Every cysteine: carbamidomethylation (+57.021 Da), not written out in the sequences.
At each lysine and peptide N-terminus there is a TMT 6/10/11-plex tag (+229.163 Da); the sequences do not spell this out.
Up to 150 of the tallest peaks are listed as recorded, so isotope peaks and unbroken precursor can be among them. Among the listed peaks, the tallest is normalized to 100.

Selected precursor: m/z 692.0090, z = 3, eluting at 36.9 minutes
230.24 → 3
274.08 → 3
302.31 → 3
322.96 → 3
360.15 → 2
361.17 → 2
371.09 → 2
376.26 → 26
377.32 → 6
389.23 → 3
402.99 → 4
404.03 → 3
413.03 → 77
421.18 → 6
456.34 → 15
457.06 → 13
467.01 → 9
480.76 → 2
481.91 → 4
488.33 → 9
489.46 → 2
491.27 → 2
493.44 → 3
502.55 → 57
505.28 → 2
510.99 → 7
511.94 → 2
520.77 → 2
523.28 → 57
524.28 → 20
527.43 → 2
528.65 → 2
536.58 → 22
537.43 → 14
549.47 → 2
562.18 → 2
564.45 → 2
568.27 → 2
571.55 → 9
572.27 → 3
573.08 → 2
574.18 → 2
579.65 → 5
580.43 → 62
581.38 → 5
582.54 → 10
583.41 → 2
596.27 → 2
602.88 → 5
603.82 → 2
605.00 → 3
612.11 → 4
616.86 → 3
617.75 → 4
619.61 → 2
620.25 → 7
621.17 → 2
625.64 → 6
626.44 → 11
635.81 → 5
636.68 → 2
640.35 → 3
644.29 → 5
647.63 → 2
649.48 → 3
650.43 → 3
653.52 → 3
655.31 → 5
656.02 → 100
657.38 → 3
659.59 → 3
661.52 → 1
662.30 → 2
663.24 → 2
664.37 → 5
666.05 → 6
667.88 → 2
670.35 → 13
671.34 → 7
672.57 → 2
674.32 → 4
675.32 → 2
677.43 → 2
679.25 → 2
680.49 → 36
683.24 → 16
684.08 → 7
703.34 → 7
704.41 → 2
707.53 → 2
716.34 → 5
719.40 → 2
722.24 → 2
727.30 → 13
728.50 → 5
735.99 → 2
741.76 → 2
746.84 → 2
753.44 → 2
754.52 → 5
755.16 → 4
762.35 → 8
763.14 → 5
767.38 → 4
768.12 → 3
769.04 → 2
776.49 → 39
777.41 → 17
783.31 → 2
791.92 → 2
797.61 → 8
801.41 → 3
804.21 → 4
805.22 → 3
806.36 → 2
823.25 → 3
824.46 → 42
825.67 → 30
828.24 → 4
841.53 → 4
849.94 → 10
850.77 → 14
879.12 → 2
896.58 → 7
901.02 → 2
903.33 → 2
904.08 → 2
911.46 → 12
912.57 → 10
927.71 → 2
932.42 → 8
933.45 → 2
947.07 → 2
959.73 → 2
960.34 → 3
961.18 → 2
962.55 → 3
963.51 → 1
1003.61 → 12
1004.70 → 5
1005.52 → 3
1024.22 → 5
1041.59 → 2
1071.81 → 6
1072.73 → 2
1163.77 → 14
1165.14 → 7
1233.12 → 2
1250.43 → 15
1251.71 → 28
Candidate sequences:
#1 VEDACQACSPGFFK [high, 99%]
Elemental formula: C85[13C]8H142N20[15N]2O27S2 | Theoretical neutral mass: 2073.0065 Da | Intensity explained: 39% | Bond coverage: 10 of 13 | Protein's organism: Homo sapiens | Stretches of unproven order: V1-A4
Peak assignments: y1 at 376.26; y1 isotope at 377.32; y5^2 at 413.03; y6^2 at 456.34; b7^2 at 502.55; y2-H2O at 505.28; y2 at 523.28; y2 isotope at 524.28; y7^2 at 536.58; y8^2 at 571.55; b8^2 at 582.54; y9^2 at 635.81; b4 at 644.29; y3 at 670.35; y3 isotope at 671.34; y4 at 727.30; y4 isotope at 728.50; b12^2 at 776.49; y5 at 824.46; b13^2 at 849.94; y6 at 911.46; b6 at 932.42; b6 isotope at 933.45; b9 at 1250.43

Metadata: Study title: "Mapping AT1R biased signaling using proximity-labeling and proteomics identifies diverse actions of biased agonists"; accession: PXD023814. The origin of the sample is Homo sapiens. Conditions of this sample: material: cells (streptavidin-enriched proximity-labeled proteins); genotype: doxycycline-inducible AT1R-APEX overexpression; extract: biotin-streptavidin enrichment; method: TMT multiplexed labeling, Orbitrap. Enzyme used for proteolysis: trypsin. Fragmentation used: CID. Low-resolution MS/MS; allow 0.5 m/z on fragment masses.